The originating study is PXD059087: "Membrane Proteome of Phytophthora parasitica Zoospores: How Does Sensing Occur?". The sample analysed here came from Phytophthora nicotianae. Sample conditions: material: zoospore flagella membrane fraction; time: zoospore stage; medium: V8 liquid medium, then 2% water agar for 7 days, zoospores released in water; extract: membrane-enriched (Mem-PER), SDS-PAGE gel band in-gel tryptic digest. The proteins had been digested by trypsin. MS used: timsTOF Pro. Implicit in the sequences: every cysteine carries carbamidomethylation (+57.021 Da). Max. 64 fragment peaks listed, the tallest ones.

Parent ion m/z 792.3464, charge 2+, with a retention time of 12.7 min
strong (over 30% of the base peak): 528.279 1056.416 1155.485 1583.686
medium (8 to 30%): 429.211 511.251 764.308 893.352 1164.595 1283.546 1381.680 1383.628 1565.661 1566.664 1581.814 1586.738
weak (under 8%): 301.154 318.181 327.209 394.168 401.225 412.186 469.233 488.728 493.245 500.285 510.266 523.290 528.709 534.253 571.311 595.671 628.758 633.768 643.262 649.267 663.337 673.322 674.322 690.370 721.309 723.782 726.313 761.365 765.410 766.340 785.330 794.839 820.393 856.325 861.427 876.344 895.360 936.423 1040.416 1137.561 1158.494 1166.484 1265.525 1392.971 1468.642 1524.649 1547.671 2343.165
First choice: SNVQVYEDDEETR (0.99)
PTMs: none; Calculated monoisotopic mass: 1582.6747 Da; Precursor error: +2.2 ppm; Backbone bonds with an ion: 6 of 12; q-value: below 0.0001; Neutral mass: 1582.678 Da
Fragment matches: b3 = 301.154, b4-NH3 = 412.186, b4 = 429.211, a5 = 500.285, b5-H2O = 510.266, b5-NH3 = 511.251, b5 = 528.279, y8^2 = 528.709, y4 = 534.253, y10-NH3^2 = 633.768, b6-NH3 = 674.322, y6 = 764.308, b7 = 820.393, y7 = 893.352, y8 = 1056.416, y9 = 1155.485, y10-H2O = 1265.525, y10 = 1283.546, parent = 1583.686